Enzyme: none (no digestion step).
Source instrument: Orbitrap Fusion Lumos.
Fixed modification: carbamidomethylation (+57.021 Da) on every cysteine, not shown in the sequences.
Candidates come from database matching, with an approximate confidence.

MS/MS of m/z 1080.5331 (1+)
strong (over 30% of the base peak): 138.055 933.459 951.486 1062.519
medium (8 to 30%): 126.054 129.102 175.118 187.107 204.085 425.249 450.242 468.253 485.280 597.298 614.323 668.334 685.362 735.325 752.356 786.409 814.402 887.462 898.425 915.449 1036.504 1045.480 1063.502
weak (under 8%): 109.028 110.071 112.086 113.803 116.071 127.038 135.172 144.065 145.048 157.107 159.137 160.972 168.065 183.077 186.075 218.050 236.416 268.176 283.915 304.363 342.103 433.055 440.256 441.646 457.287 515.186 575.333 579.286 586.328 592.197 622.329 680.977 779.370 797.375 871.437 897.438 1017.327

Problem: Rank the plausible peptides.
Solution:
1) EAKREAETF, probability 0.99

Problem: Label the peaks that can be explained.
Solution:
  1062.52 precursor-H2O
  951.49 y8
  814.40 b7
  1063.50 precursor-NH3
  915.45 b8
  485.28 b4
  614.32 b5
  468.25 b4-NH3
  786.41 a7
  735.33 y6-NH3
  597.30 b5-NH3
  752.36 y6
  668.33 b6-NH3
  898.43 b8-NH3
  685.36 b6
  586.33 a5
  797.38 b7-NH3
  897.44 b8-H2O
  112.09 imm(R-NH3)
  457.29 a4

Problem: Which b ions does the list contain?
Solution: b4, b5, b6, b7 and b8.

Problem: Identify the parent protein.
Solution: DnaJ homolog subfamily C member 7 (DNAJC7, Q99615, Homo sapiens), residues 23 to 31.

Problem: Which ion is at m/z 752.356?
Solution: The peak at m/z 752.356 is the ion y6, which here means the last 6 residues (REAETF), charge 1+.